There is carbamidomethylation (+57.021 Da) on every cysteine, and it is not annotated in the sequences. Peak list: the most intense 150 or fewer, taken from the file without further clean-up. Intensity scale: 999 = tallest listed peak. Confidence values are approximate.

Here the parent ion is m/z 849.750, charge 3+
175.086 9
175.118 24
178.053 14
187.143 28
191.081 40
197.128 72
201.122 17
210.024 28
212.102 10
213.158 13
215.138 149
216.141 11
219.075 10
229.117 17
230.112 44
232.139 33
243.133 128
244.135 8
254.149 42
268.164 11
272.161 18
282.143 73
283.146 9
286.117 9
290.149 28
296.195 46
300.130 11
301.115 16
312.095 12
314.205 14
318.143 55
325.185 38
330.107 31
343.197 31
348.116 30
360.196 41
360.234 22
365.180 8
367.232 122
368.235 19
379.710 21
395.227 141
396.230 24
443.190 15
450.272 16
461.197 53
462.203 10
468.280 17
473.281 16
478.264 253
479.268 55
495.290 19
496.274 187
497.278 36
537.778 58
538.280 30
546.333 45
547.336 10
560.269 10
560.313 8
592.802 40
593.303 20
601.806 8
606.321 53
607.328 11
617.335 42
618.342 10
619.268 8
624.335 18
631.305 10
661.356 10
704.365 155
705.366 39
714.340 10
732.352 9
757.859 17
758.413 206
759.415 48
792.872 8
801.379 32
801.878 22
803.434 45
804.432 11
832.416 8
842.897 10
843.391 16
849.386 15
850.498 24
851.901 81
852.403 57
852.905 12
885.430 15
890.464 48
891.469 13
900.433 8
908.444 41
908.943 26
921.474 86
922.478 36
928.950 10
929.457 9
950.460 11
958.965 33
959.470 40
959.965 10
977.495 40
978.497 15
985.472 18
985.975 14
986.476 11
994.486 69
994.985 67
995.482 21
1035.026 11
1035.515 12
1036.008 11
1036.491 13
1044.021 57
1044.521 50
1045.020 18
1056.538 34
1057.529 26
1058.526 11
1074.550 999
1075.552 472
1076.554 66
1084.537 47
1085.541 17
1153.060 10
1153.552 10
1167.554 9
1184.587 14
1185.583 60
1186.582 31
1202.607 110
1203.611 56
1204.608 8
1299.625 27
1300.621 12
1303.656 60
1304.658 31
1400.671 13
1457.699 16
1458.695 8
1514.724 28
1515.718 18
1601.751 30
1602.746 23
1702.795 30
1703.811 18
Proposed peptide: RLEW(diox)VASISSGGSTYYPDSVKGR
Est. probability: 35%
Alternative assignments: something unlisted (65%)
Precursor neutral mass: 2546.228 Da
Identified fragments:
175.12: y1
232.14: y2
254.15: internal-ASI-H2O
272.16: internal-ASI
360.23: y3
379.71: y7²⁺
443.19: internal-LEW(diox)-H2O
461.20: internal-LEW(diox)
462.20: internal-LEW(diox) isotope
537.78: b9²⁺
538.28: b9²⁺ isotope
546.33: y5
547.34: y5 isotope
560.27: internal-LEW(diox)V
661.36: y6
732.35: b14²⁺
758.41: y7
759.42: y7 isotope
921.47: y8
922.48: y8 isotope
1056.54: b9-H2O
1074.55: b9
1075.55: b9 isotope
1076.55: b9 2nd isotope
1084.54: y9
1085.54: y9 isotope
1185.58: y10
1186.58: y10 isotope

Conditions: This sample is of Arabidopsis thaliana origin. Protease: trypsin.